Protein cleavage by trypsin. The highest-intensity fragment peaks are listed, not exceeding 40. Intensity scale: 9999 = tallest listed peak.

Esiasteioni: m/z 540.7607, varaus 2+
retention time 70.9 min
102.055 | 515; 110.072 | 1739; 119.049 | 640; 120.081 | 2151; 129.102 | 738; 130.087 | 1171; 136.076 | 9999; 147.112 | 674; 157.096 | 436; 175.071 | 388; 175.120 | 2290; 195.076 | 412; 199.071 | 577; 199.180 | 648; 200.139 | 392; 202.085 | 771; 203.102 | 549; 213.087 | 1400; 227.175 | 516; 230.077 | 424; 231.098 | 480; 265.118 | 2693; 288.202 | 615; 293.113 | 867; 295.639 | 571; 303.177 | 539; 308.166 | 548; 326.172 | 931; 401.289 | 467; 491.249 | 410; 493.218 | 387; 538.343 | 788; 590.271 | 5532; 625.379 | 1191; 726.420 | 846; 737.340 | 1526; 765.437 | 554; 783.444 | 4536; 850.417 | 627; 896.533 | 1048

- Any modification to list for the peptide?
  Yes, carbamidomethylation on C7.

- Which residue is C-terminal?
  Arginine, i.e. R.

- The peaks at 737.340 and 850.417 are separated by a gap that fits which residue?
  For a gap of 113.077, the match is leucine or isoleucine (L/I), with residue mass 113.084.

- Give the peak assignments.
  102.055 a1, 120.081 F immonium, 175.120 y1, 203.102 a2, 213.087 b2-H2O, 231.098 b2, 295.639 y5^2, 326.172 b3-H2O, 491.249 b4, 493.218 y4, 590.271 y5, 737.340 y6, 850.417 y7

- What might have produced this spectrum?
  ETLFPTC(cam)GR
Probability: 0.99

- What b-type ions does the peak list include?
  b2 and b4.

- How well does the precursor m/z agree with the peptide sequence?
  The deviation from the calculated m/z of 540.7608 is -0.1 ppm.